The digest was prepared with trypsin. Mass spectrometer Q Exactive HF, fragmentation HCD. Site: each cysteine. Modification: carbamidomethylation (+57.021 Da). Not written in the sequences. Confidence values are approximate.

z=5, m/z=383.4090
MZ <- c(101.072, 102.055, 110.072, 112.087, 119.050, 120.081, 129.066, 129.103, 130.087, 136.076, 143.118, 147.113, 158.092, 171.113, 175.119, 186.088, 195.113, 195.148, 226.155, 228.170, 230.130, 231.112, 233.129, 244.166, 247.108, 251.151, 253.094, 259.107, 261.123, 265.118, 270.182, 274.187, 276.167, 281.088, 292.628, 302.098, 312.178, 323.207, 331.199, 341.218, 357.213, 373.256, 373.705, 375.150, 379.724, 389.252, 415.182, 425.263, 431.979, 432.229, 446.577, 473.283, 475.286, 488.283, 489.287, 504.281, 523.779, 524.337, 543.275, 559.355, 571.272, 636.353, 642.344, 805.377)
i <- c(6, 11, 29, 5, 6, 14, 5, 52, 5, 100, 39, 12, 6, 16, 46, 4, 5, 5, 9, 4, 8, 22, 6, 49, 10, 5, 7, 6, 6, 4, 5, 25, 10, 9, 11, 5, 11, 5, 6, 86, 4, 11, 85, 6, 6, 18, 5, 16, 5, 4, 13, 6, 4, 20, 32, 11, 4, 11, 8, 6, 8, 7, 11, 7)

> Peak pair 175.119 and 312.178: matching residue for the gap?
Taking the difference yields 137.059, in agreement with histidine (H), residue mass 137.059.

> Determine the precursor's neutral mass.
It comes to 1912.009 Da, via (m/z − 1.00728) × 5.

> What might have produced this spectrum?
GLEYLHEKANPHVIHR
How sure: high, 99%

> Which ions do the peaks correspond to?
102.055 -> imm E, 110.072 -> imm H, 112.087 -> imm R-NH3, 136.076 -> imm Y, 143.118 -> a2, 158.092 -> y1-NH3, 171.113 -> b2, 175.119 -> y1, 312.178 -> y2, 331.199 -> y5 2+, 379.724 -> y6 2+, 425.263 -> y3, 446.577 -> y11 3+

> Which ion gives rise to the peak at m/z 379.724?
The signal at m/z 379.724 corresponds to y6 2+, namely the last 6 residues (PHVIHR), charge 2+.

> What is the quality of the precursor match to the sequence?
+1.0 ppm, based on a calculated m/z of 383.4086.

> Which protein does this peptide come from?
Receptor-like cytoplasmic kinase 1 (CARK1, Q9LUT0), residues 183 to 198 (not unique: other genes encoding it, 1).

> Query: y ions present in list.
y1, y2, y3, y5, y6 and y11.